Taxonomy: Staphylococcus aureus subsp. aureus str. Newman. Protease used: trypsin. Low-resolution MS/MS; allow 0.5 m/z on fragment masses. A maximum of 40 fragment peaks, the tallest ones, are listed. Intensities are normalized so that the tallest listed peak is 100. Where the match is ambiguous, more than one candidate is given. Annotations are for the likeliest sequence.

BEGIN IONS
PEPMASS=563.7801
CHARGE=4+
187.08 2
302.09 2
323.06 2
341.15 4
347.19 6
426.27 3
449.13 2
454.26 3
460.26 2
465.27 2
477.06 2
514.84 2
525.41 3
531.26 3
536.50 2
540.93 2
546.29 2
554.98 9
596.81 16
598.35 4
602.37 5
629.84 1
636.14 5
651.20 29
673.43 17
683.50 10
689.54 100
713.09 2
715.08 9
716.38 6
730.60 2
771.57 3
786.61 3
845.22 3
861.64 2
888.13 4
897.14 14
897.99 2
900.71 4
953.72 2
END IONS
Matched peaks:
y3 +ATR	347.19
y4 +L	460.26
y5 +A	531.26
y13 2+	715.08
y14 2+ +L	771.57
y15 2+ +F	845.22
y16 3+ +V	596.81
y17 3+ +Y	651.20
y18 3+ +D	689.54
b2 +DA	187.08
b3 +D	302.09
b15 2+	861.64
b16 2+ +A	897.14
b17 2+ +L	953.72
b5-H2O	546.29
y18-H2O 3+ or a6	683.50
Potential peptides: {"DADYVFLGTKPHDFDALATR": 0.99}
Modifications: none | Molecular formula: C102H150N26O32 | Monoisotopic mass: 2251.0909 Da | Mass error: +0.2 ppm | Bond coverage: 9 of 19 | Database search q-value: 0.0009 | Observed mass: 2251.091 Da